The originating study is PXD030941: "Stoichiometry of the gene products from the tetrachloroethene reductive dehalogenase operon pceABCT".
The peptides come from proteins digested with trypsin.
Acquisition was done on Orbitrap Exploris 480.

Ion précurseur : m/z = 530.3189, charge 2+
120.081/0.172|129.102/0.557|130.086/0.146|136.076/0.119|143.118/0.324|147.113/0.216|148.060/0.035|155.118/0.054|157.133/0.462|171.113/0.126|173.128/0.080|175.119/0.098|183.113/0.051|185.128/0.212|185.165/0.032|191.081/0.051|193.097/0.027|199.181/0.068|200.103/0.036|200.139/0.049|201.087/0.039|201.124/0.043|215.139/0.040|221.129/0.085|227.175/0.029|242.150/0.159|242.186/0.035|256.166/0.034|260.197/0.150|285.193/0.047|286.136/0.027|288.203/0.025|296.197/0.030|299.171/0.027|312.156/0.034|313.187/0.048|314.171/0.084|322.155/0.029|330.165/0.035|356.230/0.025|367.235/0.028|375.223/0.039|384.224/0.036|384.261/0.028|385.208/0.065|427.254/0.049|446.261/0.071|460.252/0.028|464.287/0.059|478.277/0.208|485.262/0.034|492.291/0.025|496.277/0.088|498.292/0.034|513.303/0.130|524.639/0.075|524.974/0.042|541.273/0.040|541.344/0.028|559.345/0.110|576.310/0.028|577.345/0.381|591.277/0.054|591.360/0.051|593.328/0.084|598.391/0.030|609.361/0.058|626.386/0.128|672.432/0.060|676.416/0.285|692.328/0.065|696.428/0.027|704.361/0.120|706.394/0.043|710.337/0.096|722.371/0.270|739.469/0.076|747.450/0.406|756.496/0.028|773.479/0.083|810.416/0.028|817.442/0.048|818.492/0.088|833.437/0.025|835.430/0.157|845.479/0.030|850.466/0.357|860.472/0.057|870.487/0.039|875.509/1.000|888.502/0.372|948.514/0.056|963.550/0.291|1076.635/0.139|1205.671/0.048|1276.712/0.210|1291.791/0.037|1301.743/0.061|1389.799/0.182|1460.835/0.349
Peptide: ALGAAVVGFVR
Posterior probability: 0.99
Mods: none
Formula: C49H82N14O12
Precursor error: -0.4 ppm
Explained intensity: 34%
Stretches of unproven order: A1-L2, G8-V10
Interpreted peaks: immonium F (120.081), a2 (157.133), y1 (175.119), b2 (185.128), int. GAA (200.103), b3 (242.150), int. VVG (256.166), a4 (285.193), int. GAAV (299.171), b4 (313.187), a5 (356.230), b5 (384.224), y4 (478.277), y5 (577.345), y6 (676.416), y7 (747.450), y8 (818.492), y9 (875.509)
Probably mixed in: KAIAEILKEEGFIK, 3+, precursor 530.32. Ions: y1 (147.113), b2 (200.139), y2 (260.197), b4 (384.261), y4 (464.287), b5 (513.303), y5 (593.328), b6 (626.386), y6 (722.371), b7 (739.469), y7 (850.466), y8 (963.550), y9 (1076.635), y10 (1205.671), y11 (1276.712), y12 (1389.799), y13 (1460.835)